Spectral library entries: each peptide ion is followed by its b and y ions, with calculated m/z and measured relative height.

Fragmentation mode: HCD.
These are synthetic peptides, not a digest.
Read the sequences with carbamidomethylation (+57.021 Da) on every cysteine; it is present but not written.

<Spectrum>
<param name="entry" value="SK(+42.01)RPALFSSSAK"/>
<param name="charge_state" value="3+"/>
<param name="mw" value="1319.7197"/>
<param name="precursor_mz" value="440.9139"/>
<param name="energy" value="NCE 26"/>
<masses>479.246 626.314 582.336 695.420 291.672 532.298 348.214 392.214 313.661 617.351 739.398 414.246 421.748 305.182 147.113 218.150 842.488 207.627 258.145 465.264 240.127 256.153 454.248 810.436 907.488</masses>
<heights>1.000 1.000 0.770 0.750 0.490 0.360 0.300 0.270 0.200 0.180 0.160 0.150 0.130 0.110 0.090 0.070 0.070 0.050 0.050 0.040 0.030 0.030 0.030 0.030 0.010</heights>
<ion>"y5" "y6" "b5" "b6" "b5²⁺" "y10²⁺" "b6²⁺" "y4" "y6²⁺" "y11²⁺" "y7" "b3" "b7²⁺" "y3" "y1" "y2" "b7" "b3²⁺" "b2" "b8²⁺" "y5²⁺" "b4²⁺" "y9²⁺" "y8" "y9"</ion>
</Spectrum>

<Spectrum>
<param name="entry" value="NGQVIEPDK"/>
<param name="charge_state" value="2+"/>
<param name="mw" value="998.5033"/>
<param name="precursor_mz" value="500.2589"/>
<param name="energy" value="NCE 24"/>
<masses>700.388 601.319 300.130 359.193 488.235 399.199 172.072 828.446 885.468 414.727 147.113 512.283 641.325 443.237 262.140 301.163 350.697</masses>
<heights>1.000 0.910 0.610 0.600 0.410 0.270 0.190 0.140 0.100 0.080 0.050 0.050 0.050 0.040 0.030 0.020 0.020</heights>
<ion>"y6" "y5" "b3" "y3" "y4" "b4" "b2" "y7" "y8" "y7²⁺" "y1" "b5" "b6" "y8²⁺" "y2" "y5²⁺" "y6²⁺"</ion>
</Spectrum>

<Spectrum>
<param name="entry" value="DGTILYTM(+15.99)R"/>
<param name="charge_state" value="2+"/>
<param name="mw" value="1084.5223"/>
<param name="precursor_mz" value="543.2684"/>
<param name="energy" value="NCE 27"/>
<masses>699.349 586.265 274.103 812.433 423.202 387.187 500.271 173.056 322.154 406.720 175.119 913.481 457.244 663.335</masses>
<heights>1.000 0.700 0.290 0.210 0.200 0.130 0.080 0.030 0.030 0.030 0.020 0.020 0.010 0.010</heights>
<ion>"y5" "y4" "b3" "y6" "y3" "b4" "b5" "b2" "y2" "y6²⁺" "y1" "y7" "y7²⁺" "b6"</ion>
</Spectrum>

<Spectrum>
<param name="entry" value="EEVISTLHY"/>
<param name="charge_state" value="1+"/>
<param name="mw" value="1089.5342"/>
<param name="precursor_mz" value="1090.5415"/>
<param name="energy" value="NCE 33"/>
<masses>319.140 358.161 620.304 471.245 259.092 432.224 909.468 533.272 733.388 659.325 832.456 558.277 772.409</masses>
<heights>1.000 0.380 0.260 0.250 0.200 0.170 0.130 0.100 0.100 0.080 0.040 0.030 0.030</heights>
<ion>"y2" "b3" "y5" "b4" "b2" "y3" "b8" "y4" "y6" "b6" "y7" "b5" "b7"</ion>
</Spectrum>

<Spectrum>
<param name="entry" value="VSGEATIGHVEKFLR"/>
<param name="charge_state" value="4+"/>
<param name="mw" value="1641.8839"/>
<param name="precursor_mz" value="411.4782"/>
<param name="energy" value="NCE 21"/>
<masses>635.867 515.279 600.348 493.283 549.825 486.268 700.388 187.108 728.899 424.247 464.772 692.409 366.885 400.568 467.261 373.172 435.271 444.209 563.366 791.477 175.119 396.242 545.257 288.203 329.191</masses>
<heights>1.000 0.760 0.570 0.520 0.470 0.300 0.200 0.160 0.130 0.080 0.060 0.050 0.040 0.040 0.040 0.030 0.030 0.030 0.030 0.030 0.020 0.020 0.020 0.010 0.010</heights>
<ion>"y11²⁺" "y14³⁺" "y10²⁺" "y8²⁺" "y9²⁺" "y13³⁺" "y12²⁺" "b2" "y13²⁺" "y11³⁺" "y7²⁺" "y5" "y9³⁺" "y10³⁺" "y12³⁺" "b4" "y3" "b5" "y4" "y6" "y1" "y6²⁺" "b6" "y2" "y8³⁺"</ion>
</Spectrum>

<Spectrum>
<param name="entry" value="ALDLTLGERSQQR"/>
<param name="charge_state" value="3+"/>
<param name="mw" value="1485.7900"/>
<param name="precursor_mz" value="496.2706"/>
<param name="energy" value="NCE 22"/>
<masses>651.842 537.786 594.328 185.128 300.155 487.262 430.720 708.384</masses>
<heights>1.000 0.150 0.140 0.120 0.060 0.060 0.050 0.040</heights>
<ion>"y11²⁺" "y9²⁺" "y10²⁺" "b2" "b3" "y8²⁺" "y7²⁺" "y12²⁺"</ion>
</Spectrum>

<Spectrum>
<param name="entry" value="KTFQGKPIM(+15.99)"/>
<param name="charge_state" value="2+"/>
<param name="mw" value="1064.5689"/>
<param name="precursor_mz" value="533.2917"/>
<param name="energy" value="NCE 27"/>
<masses>166.053 836.433 937.481 376.190 561.307 690.393 900.530 450.769 230.150 562.298 689.365 505.277 279.137 418.720 469.244 377.218 394.227 504.285 345.186 787.446</masses>
<heights>1.000 0.640 0.630 0.480 0.450 0.440 0.420 0.240 0.220 0.200 0.170 0.130 0.060 0.050 0.050 0.040 0.040 0.040 0.020 0.020</heights>
<ion>"y1" "y7" "y8" "y3" "y5" "b6" "b8" "b8²⁺" "b2" "b5" "y6" "b4" "y2" "y7²⁺" "y8²⁺" "b3" "b7²⁺" "y4" "y6²⁺" "b7"</ion>
</Spectrum>

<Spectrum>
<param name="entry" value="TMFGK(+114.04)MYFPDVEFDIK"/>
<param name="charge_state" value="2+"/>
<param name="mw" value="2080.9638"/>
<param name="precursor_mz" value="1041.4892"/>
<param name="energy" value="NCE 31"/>
<masses>962.483 1109.551 1272.615 1403.655 679.323 233.095 260.197 522.292 973.427 651.335 750.403 1120.495 810.364 925.445 375.224 823.400 851.911 147.113 1702.815 865.430 380.164 1431.644</masses>
<heights>1.000 0.510 0.460 0.420 0.240 0.230 0.190 0.190 0.180 0.160 0.160 0.160 0.120 0.100 0.090 0.080 0.080 0.070 0.060 0.050 0.040 0.040</heights>
<ion>"y8" "y9" "y10" "y11" "b5" "b2" "y2" "y4" "b7" "y5" "y6" "b8" "b6" "y14²⁺" "y3" "y12²⁺" "y13²⁺" "y1" "y13" "y7" "b3" "b11"</ion>
</Spectrum>

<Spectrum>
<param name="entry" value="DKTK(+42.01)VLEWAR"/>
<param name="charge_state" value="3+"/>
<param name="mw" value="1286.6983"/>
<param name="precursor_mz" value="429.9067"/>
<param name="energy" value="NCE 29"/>
<masses>561.278 432.235 674.362 614.351 515.282 175.119 246.156 258.145 727.435 244.129 773.430 345.177 586.843 216.621 856.477</masses>
<heights>1.000 0.820 0.560 0.550 0.530 0.300 0.200 0.080 0.080 0.070 0.060 0.050 0.030 0.010 0.010</heights>
<ion>"y4" "y3" "y5" "b5" "b4" "y1" "y2" "b4²⁺" "b6" "b2" "y6" "b3" "y9²⁺" "y3²⁺" "b7"</ion>
</Spectrum>

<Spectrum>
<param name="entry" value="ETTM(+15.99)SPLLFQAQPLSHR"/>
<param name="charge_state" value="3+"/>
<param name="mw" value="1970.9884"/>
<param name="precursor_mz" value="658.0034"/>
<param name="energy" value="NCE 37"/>
<masses>609.347 808.442 1083.569 936.501 737.405 175.119 399.210 1196.653 305.177 512.294 312.178 889.434 542.288 703.899 1309.738 566.213 776.349 1406.790 598.830 747.415</masses>
<heights>1.000 0.420 0.300 0.260 0.200 0.170 0.160 0.110 0.090 0.080 0.050 0.040 0.030 0.030 0.030 0.020 0.020 0.020 0.010 0.010</heights>
<ion>"y5" "y7" "y9" "y8" "y6" "y1" "y3" "y10" "y5²⁺" "y4" "y2" "b8" "y9²⁺" "y12²⁺" "y11" "b5" "b7" "y12" "y10²⁺" "y13²⁺"</ion>
</Spectrum>

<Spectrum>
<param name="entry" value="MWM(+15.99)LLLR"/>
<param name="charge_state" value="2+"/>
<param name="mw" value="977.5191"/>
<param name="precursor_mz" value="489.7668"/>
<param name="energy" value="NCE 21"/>
<masses>661.407 318.127 514.371 847.486 424.247 465.162 175.119 288.203 401.287 578.247</masses>
<heights>1.000 0.500 0.370 0.350 0.340 0.190 0.180 0.160 0.160 0.090</heights>
<ion>"y5" "b2" "y4" "y6" "y6²⁺" "b3" "y1" "y2" "y3" "b4"</ion>
</Spectrum>

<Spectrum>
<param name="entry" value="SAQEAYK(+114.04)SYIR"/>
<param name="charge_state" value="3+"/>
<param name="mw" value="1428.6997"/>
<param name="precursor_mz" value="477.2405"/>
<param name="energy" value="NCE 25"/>
<masses>538.298 159.076 472.253 390.722 628.301 451.266 636.323 507.772 780.436 288.203 175.119 487.215 572.293 287.135 416.178 650.278 671.841 943.500 1014.537 269.653 1143.579 446.712</masses>
<heights>1.000 0.350 0.340 0.310 0.300 0.250 0.210 0.170 0.160 0.140 0.120 0.120 0.110 0.070 0.070 0.070 0.070 0.070 0.070 0.020 0.020 0.010</heights>
<ion>"y4" "b2" "y6²⁺" "y5²⁺" "b10²⁺" "y3" "y9²⁺" "y7²⁺" "y5" "y2" "y1" "b5" "y8²⁺" "b3" "b4" "b6" "y10²⁺" "y6" "y7" "y4²⁺" "y8" "b7²⁺"</ion>
</Spectrum>

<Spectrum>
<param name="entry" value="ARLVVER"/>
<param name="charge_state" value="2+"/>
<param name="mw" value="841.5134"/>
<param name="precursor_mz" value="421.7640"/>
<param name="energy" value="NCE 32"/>
<masses>175.119 615.382 502.298 668.409 539.366 403.230 440.298 228.146 304.162 341.230 386.245</masses>
<heights>1.000 0.660 0.380 0.360 0.300 0.240 0.220 0.120 0.060 0.060 0.050</heights>
<ion>"y1" "y5" "y4" "b6" "b5" "y3" "b4" "b2" "y2" "b3" "y6²⁺"</ion>
</Spectrum>